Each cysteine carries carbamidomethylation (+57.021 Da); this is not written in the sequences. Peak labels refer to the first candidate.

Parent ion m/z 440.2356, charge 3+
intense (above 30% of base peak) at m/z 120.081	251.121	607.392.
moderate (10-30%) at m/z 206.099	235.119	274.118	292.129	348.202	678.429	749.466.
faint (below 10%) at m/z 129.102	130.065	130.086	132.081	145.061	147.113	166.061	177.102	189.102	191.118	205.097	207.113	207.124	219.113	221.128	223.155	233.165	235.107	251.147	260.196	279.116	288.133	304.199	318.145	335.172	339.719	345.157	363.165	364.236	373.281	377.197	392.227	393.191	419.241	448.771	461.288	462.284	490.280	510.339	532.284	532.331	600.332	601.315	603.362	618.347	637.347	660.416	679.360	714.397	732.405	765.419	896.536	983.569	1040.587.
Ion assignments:
147.113  y1
260.196  y2
373.281  y3
510.339  y4
607.392  y5
304.199  y5++
678.429  y6
339.719  y6++
749.466  y7
896.536  y8
448.771  y8++
983.569  y9
1040.587  y10
279.116  b2
129.102  y1-H2O
130.086  y1-NH3
251.121  a2
145.061  internal GS
177.102  internal FG-CO
191.118  internal FA-CO
205.097  internal FG
207.113  internal SF-CO
207.124  internal PH-CO
219.113  internal FA
235.107  internal SF
235.119  internal PH
274.118  internal FGS-H2O
292.129  internal FGS
348.202  internal PHI
363.165  internal GSFA
364.236  internal HII
419.241  internal APHI
461.288  internal PHII
120.081  immonium F
Best match: MFGSFAAPHIIK, probability 99%
Mods: none
Calculated monoisotopic mass: 1317.6904 Da
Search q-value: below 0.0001
Measured neutral mass: 1317.685 Da

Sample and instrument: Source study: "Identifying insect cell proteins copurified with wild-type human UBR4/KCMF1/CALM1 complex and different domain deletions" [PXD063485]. Species: Trichoplusia ni. Experimental condition: strain: High Five cells; material: purified recombinant human UBR4/KCMF1/CALM1 complex with copurified insect proteins; extract: HisTrap affinity and size-exclusion purification. The peptides result from digestion with trypsin. Note that the data were acquired on Orbitrap Exploris 480 with HCD fragmentation.